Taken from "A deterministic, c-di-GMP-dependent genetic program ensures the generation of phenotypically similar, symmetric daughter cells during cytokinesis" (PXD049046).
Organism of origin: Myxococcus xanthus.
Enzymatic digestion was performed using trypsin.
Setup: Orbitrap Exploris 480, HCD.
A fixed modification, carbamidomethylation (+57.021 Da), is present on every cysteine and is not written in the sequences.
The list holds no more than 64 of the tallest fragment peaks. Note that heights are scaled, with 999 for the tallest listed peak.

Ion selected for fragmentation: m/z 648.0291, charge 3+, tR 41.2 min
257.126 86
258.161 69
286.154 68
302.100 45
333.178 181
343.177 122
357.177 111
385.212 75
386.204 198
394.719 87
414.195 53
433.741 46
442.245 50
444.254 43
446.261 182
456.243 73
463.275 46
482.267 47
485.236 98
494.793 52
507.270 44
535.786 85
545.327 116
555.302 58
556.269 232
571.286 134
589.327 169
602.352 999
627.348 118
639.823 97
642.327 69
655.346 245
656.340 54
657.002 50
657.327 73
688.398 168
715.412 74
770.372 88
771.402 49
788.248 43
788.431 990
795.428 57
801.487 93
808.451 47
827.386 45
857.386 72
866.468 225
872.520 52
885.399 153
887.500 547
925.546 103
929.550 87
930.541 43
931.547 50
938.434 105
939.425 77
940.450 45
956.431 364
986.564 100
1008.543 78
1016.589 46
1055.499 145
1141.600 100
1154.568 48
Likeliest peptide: RIDIEPAAFGALVTELAR
Posterior probability: 0.99
Modifications: none; Molecular formula: C87H144N24O26; Theoretical neutral mass: 1941.0684 Da; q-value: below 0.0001; Protein: SDR family NAD(P)-dependent oxidoreductase (HNV28_07830, A0A7Y4IFB2); Location: 379-396; Species: Myxococcus xanthus; Neutral mass: 1941.065 Da
What each peak is:
mz,ion
385.212,b3+
433.741,b8++
507.270,b9++
535.786,b10++
589.327,y5+
627.348,b5+
688.398,y6+
795.428,b7+
801.487,y7+
866.468,b8+
872.520,y8+
929.550,y9+
1141.600,b11+
Probably mixed in: DLQQAVDDAVVWGVLDAK (3+, m/z 648.00): y3+ 333.178, b3+ 357.177, y4+ 446.261, b4+ 485.236, y5+ 545.327, b5+ 556.269, y6+ 602.352, b6+ 655.346, b7+ 770.372, y7+ 788.431, b8+ 885.399, y8+ 887.500, b9+ 956.431, y9+ 986.564, b10+ 1055.499, b11+ 1154.568